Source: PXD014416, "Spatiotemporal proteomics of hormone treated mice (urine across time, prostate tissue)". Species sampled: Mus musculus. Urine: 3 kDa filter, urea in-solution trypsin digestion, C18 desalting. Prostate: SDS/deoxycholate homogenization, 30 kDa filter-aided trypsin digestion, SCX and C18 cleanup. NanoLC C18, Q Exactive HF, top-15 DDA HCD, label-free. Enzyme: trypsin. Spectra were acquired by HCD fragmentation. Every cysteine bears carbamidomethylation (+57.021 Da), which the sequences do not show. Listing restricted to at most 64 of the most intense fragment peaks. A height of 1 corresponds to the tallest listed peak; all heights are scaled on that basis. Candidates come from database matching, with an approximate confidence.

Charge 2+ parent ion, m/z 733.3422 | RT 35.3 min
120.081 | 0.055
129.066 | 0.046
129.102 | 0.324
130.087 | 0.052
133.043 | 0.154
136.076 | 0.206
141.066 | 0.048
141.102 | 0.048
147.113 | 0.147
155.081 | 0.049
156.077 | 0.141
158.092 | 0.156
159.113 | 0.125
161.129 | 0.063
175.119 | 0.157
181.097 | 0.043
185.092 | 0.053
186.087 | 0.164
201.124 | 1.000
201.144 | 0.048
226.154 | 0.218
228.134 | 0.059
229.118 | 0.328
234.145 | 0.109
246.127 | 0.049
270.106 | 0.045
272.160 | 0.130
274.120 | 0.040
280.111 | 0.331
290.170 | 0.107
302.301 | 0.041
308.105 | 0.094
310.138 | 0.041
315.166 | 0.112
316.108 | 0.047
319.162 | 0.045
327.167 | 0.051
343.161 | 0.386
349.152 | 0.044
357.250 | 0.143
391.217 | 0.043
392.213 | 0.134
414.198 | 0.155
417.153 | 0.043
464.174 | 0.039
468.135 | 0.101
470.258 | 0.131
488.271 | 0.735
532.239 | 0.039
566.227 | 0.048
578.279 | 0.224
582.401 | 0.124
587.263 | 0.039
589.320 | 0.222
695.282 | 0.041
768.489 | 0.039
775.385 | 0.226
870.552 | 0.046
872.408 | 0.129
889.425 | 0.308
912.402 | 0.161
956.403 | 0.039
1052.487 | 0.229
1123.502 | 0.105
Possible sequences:
1. DINAYNGETPTE(me)K: high, 90%
Modified residues: methylation on E12
Precursor error: -2.3 ppm
Bonds covered: 10 of 12
Source protein: Peroxiredoxin-6 (Prdx6, O08709)
Residues the ladder does not order: D1-I2, G7-E8
Annotated peaks: 129.102 y(1)-H2O; 130.087 y(1)-NH3; 136.076 imm. Y; 147.113 y(1); 158.092 NA-CO internal; 186.087 NA internal; 201.124 a(2); 228.134 IN internal; 229.118 b(2); 272.160 y(2)-H2O; 290.170 y(2); 315.166 a(3); 343.161 b(3); 349.152 NAY internal; 391.217 y(3); 414.198 b(4); 464.174 YNGE internal; 470.258 y(4)-H2O; 488.271 y(4); 589.320 y(5); 775.385 y(7); 889.425 y(8); 1052.487 y(9)